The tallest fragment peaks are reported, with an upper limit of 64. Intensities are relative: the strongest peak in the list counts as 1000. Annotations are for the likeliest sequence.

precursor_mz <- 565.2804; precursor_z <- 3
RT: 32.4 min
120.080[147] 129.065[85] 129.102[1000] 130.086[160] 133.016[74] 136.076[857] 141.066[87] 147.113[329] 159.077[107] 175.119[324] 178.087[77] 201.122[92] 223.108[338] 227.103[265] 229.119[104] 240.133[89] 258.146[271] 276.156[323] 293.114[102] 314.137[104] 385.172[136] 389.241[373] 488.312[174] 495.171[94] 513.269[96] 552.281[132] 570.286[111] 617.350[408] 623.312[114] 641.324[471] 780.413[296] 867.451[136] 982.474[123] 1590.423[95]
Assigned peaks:
m/z 147.113: y1 +K
m/z 276.156: y2 +E
m/z 389.241: y3 +L
m/z 488.312: y4 +V
m/z 617.350: y5 +E
m/z 780.413: y6 +Y
m/z 867.451: y7 +S
m/z 982.474: y8 +D
m/z 129.065: b2 +GA
m/z 570.286: b6
m/z 641.324: b7 +A
m/z 129.102: y1-H2O
m/z 130.086: y1-NH3
m/z 258.146: y2-H2O
m/z 240.133: b3-NH3
m/z 120.080: b3-H2O 2+
m/z 552.281: b6-H2O
m/z 623.312: b7-H2O
m/z 141.066: internal SA-H2O
m/z 159.077: internal SA
m/z 201.122: internal EV-CO
m/z 227.103: internal PE
m/z 229.119: internal EV
m/z 293.114: internal YE
m/z 314.137: internal PES
m/z 385.172: internal PESA
m/z 495.171: internal DSYE
m/z 136.076: imm(Y)
What it could be:
1. GAKPESAADSYEVLEK, probability 0.99
Formula: C73H116N18O28; Share of listed intensity explained: 87%; Bonds covered: 11 of 15; Observed mass: 1692.819 Da; Order not shown by the fragments: G1-A2, K3-S6

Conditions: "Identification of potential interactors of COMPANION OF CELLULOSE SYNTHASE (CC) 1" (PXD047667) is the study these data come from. In terms of species, the sample is from Arabidopsis thaliana. Conditions of this sample: material: seedlings; time: 10 days growth; medium: liquid half-strength Murashige and Skoog with 1% sucrose; extract: microsomal fraction, anti-GFP immunoprecipitation. Proteins were cut into peptides with trypsin. The instrument was Q Exactive HF, and the fragmentation method was HCD.